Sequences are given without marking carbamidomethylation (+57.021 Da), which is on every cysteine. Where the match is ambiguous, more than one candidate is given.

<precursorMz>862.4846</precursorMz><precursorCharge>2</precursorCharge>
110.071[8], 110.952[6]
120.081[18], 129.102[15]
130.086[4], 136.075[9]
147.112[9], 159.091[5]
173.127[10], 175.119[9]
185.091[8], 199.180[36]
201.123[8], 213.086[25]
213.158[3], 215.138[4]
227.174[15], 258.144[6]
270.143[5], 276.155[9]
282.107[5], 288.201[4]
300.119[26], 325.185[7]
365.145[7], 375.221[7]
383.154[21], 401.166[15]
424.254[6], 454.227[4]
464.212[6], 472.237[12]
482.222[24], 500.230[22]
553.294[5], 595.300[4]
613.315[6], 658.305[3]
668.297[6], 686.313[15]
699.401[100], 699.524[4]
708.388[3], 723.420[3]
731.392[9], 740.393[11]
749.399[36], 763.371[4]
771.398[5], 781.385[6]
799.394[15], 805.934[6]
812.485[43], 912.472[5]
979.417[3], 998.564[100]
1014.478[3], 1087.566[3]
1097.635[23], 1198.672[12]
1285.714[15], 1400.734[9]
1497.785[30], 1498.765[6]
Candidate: ILPDSTVWLPNLVEK
ID confidence: 0.99
Alternative assignments: n/a
Precursor error: -0.6 ppm
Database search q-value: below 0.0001
Observed mass: 1722.955 Da
Assigned peaks:
110.071[8] (n/a), 110.952[6] (n/a)
120.081[18] (n/a), 129.102[15] (y1-H2O)
130.086[4] (y1-NH3), 136.075[9] (n/a)
147.112[9] (y1), 159.091[5] (Imm-W)
173.127[10] (internal TV-CO), 175.119[9] (n/a)
185.091[8] (internal PD-CO), 199.180[36] (a2)
201.123[8] (internal TV), 213.086[25] (internal PD)
213.158[3] (internal LV), 215.138[4] (n/a)
227.174[15] (b2), 258.144[6] (y2-H2O)
270.143[5] (n/a), 276.155[9] (y2)
282.107[5] (internal PDS-H2O), 288.201[4] (n/a)
300.119[26] (internal PDS), 325.185[7] (internal LPN)
365.145[7] (n/a), 375.221[7] (y3)
383.154[21] (n/a), 401.166[15] (internal PDST)
424.254[6] (internal PNLV), 454.227[4] (n/a)
464.212[6] (n/a), 472.237[12] (n/a)
482.222[24] (n/a), 500.230[22] (internal PDSTV)
553.294[5] (internal PNLVE), 595.300[4] (n/a)
613.315[6] (n/a), 658.305[3] (n/a)
668.297[6] (n/a), 686.313[15] (internal PDSTVW)
699.401[100] (y6), 699.524[4] (n/a)
708.388[3] (b7-H2O), 723.420[3] (n/a)
731.392[9] (n/a), 740.393[11] (y13-H2O++)
749.399[36] (y13++), 763.371[4] (n/a)
771.398[5] (n/a), 781.385[6] (n/a)
799.394[15] (n/a), 805.934[6] (y14++)
812.485[43] (y7), 912.472[5] (b8)
979.417[3] (n/a), 998.564[100] (y8)
1014.478[3] (n/a), 1087.566[3] (n/a)
1097.635[23] (y9), 1198.672[12] (y10)
1285.714[15] (y11), 1400.734[9] (y12)
1497.785[30] (y13), 1498.765[6] (n/a)

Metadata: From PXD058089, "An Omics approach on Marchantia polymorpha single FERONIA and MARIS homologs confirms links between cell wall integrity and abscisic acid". Taxonomy: Marchantia polymorpha. Experimental condition: run type: fraction series; material: thallus with rhizoids; pooled conditions: Tak-1, Tak-2, Mpfer-1, Mpmri-1; extract: strong cation exchange fractionation; fraction: SCX fraction 8. Proteins were digested with trypsin. Spectra were recorded on Q Exactive Plus using HCD fragmentation.